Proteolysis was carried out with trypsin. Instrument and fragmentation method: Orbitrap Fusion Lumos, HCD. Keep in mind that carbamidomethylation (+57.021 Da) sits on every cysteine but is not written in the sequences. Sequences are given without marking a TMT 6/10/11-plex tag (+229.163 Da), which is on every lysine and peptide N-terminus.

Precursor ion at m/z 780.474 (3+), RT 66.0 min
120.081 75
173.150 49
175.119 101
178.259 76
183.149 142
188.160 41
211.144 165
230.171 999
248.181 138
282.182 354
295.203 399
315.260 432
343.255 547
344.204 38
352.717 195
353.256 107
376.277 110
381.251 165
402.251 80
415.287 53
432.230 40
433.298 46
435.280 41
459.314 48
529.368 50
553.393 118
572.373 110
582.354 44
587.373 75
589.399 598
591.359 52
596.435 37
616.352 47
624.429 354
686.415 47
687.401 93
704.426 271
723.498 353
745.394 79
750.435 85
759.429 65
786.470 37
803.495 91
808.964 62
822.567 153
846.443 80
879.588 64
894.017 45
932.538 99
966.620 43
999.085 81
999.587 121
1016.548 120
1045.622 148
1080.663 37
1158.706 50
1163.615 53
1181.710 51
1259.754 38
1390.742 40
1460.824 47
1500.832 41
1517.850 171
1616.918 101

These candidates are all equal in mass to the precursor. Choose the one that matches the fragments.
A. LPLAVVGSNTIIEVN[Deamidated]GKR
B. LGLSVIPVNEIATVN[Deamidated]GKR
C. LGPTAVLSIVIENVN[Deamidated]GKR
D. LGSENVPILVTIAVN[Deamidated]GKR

Candidate A.

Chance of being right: 0.99
Peak identities: {"175.119": "y1", "589.399": "y3", "295.203": "y3++", "704.426": "y4", "352.717": "y4++", "803.495": "y5", "402.251": "y5++", "932.538": "y6", "1045.622": "y7", "1158.706": "y8", "1259.754": "y9", "687.401": "y10++", "1460.824": "y11", "1517.850": "y12", "759.429": "y12++", "1616.918": "y13", "808.964": "y13++", "894.017": "y15++", "999.085": "y17++", "343.255": "b1", "553.393": "b3", "624.429": "b4", "723.498": "b5", "822.567": "b6", "879.588": "b7", "966.620": "b8", "1080.663": "b9", "1181.710": "b10", "572.373": "y3-NH3", "686.415": "y4-H2O", "344.204": "y4-NH3++", "786.470": "y5-NH3", "1500.832": "y12-NH3", "315.260": "a1", "596.435": "a4", "183.149": "internal-PL-CO", "211.144": "internal-PL", "282.182": "internal-PLA", "381.251": "internal-PLAV", "415.287": "internal-GK", "230.171": "cleaved tag", "999.587": "y17++ iso1"}